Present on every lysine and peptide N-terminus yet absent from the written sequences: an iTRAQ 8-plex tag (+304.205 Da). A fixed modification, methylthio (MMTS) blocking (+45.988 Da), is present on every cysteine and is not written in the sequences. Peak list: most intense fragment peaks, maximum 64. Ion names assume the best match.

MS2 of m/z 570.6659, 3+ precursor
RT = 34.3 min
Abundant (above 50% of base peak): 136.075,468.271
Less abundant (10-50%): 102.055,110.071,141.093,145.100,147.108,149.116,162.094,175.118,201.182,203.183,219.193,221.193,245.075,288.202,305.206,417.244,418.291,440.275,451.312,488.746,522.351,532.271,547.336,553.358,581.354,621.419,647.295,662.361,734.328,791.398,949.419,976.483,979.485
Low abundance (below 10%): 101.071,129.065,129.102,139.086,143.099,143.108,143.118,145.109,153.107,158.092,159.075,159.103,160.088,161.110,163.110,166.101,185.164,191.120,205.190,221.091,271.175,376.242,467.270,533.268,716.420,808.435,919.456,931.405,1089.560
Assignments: y1 = 451.312, y2 = 522.351, y3 = 621.419, b1 = 418.291, b2 = 547.336, b3 = 662.361, b4 = 791.398, b5 = 919.456, b6 = 976.483, b7 = 1089.560, Imm-Q = 101.071, Imm-E = 102.055
Shortlist:
* LEDEQGLVAK: secure, 99%
Monoisotopic mass: 1708.9821 Da
Precursor error: -3.6 ppm
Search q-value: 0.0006
Precursor neutral mass: 1708.976 Da
Order not shown by the fragments: none

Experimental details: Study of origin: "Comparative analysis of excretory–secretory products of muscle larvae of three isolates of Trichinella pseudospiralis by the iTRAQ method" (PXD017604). organism=Trichinella pseudospiralis. Digested with trypsin. The experiment used Q Exactive as its mass spectrometer.